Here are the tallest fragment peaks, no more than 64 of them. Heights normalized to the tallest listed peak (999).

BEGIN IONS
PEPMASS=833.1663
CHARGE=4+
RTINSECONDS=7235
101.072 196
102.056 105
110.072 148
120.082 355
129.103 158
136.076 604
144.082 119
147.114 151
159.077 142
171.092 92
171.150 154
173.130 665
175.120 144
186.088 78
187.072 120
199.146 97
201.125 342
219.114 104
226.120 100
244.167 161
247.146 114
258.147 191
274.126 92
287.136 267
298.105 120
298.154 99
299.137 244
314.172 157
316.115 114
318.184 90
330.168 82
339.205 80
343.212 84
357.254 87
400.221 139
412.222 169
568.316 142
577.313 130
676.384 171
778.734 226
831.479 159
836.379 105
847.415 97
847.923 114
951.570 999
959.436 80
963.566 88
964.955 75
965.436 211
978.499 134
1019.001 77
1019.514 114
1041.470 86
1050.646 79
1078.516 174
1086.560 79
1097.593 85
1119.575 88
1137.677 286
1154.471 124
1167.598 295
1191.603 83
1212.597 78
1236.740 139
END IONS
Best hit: SLEGEVFAYPTVETIHENNIC(cam)HLVYAPAR [probable]
Mods: carbamidomethylation on C21 | Molecular formula: C149H225N39O46S | Monoisotopic mass: 3328.6187 Da | Share of listed intensity explained: 38% | Cleavages seen: 10 of 28 | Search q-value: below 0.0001 | Protein: Phosphoribosylaminoimidazole carboxylase (ADE2, Q92210) | Observed mass: 3328.636 Da | Residues whose order the peaks leave open: S1-L2, G4-Y9, P10-V12, E13-I15, H16-I20, C21-L23, Y25-A26, P27-A28
Peaks accounted for:
| m/z | ion |
|---|---|
| 102.056 | Imm-E |
| 110.072 | Imm-H |
| 120.082 | Imm-F |
| 136.076 | Imm-Y |
| 173.130 | a2+ |
| 175.120 | y1+ |
| 201.125 | b2+ |
| 298.105 | internal EGE-H2O |
| 316.115 | internal EGE |
| 318.184 | internal VFA |
| 330.168 | b3+ |
| 343.212 | y3+ |
| 577.313 | y5+ |
| 676.384 | y6+ |
| 778.734 | y20+++ |
| 847.415 | y14++ |
| 847.923 | y14++ isotope |
| 1019.001 | y17++ |
| 1086.560 | y9+ |
| 1167.598 | y20++ |

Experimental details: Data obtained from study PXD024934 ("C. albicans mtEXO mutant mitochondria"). Derived from Candida albicans. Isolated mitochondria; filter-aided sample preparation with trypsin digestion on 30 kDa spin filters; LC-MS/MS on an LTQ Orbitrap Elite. The sample: material: isolated mitochondria; extract: FASP trypsin digest. Protein digestion was performed with trypsin. Instrument: LTQ Orbitrap Elite, HCD.